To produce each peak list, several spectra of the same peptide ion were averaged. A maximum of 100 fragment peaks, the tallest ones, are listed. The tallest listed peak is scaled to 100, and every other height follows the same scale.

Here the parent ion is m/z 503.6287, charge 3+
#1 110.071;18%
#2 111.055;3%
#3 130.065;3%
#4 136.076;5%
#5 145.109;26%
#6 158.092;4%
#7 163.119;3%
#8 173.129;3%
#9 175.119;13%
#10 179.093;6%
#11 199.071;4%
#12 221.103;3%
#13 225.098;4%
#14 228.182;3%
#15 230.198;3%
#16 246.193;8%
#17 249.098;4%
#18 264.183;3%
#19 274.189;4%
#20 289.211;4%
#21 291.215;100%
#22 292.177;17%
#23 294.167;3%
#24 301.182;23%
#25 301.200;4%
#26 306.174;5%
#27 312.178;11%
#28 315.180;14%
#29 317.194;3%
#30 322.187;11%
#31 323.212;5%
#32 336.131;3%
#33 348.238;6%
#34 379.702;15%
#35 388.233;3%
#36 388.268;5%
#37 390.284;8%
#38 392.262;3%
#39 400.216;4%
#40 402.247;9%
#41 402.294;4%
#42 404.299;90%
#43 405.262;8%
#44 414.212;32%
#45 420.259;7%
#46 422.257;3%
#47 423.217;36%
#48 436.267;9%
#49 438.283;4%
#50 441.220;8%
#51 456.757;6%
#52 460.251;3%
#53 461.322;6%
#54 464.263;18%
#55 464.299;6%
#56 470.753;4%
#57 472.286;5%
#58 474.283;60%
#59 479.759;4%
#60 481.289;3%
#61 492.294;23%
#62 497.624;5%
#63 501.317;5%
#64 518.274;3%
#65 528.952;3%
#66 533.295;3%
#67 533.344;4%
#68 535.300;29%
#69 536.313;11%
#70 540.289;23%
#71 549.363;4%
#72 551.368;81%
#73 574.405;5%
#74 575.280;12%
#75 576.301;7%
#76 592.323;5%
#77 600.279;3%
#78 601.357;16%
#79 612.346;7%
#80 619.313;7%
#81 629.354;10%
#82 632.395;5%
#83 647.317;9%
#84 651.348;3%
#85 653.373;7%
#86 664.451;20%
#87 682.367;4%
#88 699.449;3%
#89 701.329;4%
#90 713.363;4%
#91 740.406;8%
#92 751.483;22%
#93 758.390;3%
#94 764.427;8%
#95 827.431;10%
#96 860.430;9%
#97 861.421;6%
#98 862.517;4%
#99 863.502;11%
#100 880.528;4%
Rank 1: (itraq4)-FLSHESLFLK(itraq4), 99%
Mods: an iTRAQ 4-plex tag on the N-terminus and an iTRAQ 4-plex tag on K10
Calculated mass: 1507.8642 Da
Stretches of unproven order: none
Labelled peaks: 291.215 = y1, 404.299 = y2, 551.368 = y3, 474.283 = b3-18, 423.217 = b6^2, 414.212 = b6-18^2, 145.109 = whole tag, 492.294 = b3, 751.483 = y5, 664.451 = y4, 110.071 = H immonium, 292.177 = b1, 601.357 = a4, 379.702 = b5^2, 315.180 = b4^2, 863.502 = y6-17, 629.354 = b4, 405.262 = b2, 464.299 = a3, 497.624 = p-18^3, 306.174 = b4-18^2, 274.189 = y1-17, 479.759 = b7^2, 225.098 = int(SH), 470.753 = b7-18^2, 880.528 = y6, 862.517 = y6-18, 758.390 = b5, 264.183 = a1

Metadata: Organism(s): Plasmodium falciparum. Fragmented by HCD.